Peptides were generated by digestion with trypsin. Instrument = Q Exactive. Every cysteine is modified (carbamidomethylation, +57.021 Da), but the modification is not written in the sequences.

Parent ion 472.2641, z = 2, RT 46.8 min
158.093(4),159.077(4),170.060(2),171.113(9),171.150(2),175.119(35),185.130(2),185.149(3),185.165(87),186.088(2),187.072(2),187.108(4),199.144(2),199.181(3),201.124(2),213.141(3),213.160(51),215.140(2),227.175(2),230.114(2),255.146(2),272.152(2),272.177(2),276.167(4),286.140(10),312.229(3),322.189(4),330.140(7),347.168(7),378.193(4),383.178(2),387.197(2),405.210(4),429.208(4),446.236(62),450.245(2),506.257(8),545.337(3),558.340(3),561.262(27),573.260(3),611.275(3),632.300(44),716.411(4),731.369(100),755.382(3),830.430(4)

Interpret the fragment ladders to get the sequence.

For the precursor at m/z 472.2641 in charge state 2+, the neutral mass is 942.514 Da.

y fragments, read from the C-terminus, starting with one water and one proton (19.018):
y1 175.119: +156.101 = R
y3 347.168: +172.049 = tentatively D + G, order unknown
y4 446.236: +99.068 = V
y5 561.262: +115.026 = D
y6 632.300: +71.038 = A
y7 731.369: +99.069 = V
y8 830.430: +99.061 = V
The gap from the last y ion to the whole peptide (MH+) is 113.09, which corresponds to L/I

b series, N-terminal residue first, counted from a proton (1.007):
b2 213.160: +212.153 = tentatively L/I + V, order unknown
b3 312.229: +99.069 = V

So far the sequence reads LVVADV<gap 172.049>R, with masses in place of the unread parts. L = Leu or Ile.

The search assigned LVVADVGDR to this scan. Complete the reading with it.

GD weighs 172.048, for the gap of 172.049.
Total: 942.513 Da calculated, 942.514 Da from the precursor.

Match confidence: firm, 99%
Ions assigned: 158.093 y1-NH3 | 159.077 int(AD-CO) | 171.113 int(VA) | 171.150 int(VV-CO) | 175.119 y1 | 185.165 a2 | 187.072 int(AD) | 199.144 int(VV) | 213.160 b2 | 286.140 int(VAD) | 312.229 b3 | 330.140 y3-NH3 | 347.168 y3 | 429.208 y4-NH3 | 446.236 y4 | 561.262 y5 | 632.300 y6 | 731.369 y7 | 830.430 y8